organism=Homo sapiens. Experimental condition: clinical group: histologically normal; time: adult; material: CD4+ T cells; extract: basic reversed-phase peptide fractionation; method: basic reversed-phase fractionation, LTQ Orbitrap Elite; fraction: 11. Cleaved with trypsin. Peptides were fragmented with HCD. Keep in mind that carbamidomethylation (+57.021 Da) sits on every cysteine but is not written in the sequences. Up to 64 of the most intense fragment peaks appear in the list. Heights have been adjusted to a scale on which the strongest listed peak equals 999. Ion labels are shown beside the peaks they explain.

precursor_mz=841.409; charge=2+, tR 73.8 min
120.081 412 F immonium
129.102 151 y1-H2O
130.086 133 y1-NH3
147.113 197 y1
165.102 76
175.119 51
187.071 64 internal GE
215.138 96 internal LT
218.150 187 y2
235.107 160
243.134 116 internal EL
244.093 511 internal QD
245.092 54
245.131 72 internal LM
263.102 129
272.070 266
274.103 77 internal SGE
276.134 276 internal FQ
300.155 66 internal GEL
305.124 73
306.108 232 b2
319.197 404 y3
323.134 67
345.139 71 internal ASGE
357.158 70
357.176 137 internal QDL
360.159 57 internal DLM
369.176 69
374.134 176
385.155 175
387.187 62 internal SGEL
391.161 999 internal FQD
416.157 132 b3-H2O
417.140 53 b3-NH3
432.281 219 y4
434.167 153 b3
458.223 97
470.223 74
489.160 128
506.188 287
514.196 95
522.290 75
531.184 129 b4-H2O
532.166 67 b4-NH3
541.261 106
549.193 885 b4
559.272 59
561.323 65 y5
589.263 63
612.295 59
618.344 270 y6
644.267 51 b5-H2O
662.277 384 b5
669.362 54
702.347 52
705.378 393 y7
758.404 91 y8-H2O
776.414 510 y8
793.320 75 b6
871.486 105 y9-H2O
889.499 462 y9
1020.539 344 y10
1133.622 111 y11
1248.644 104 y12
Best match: [+43.0058]-DFQDLMLASGELTAK
How sure: 99%
Competing matches: none in contention
Formula: C72H116N18O26S | Protein's organism: Homo sapiens | Observed mass: 1680.803 Da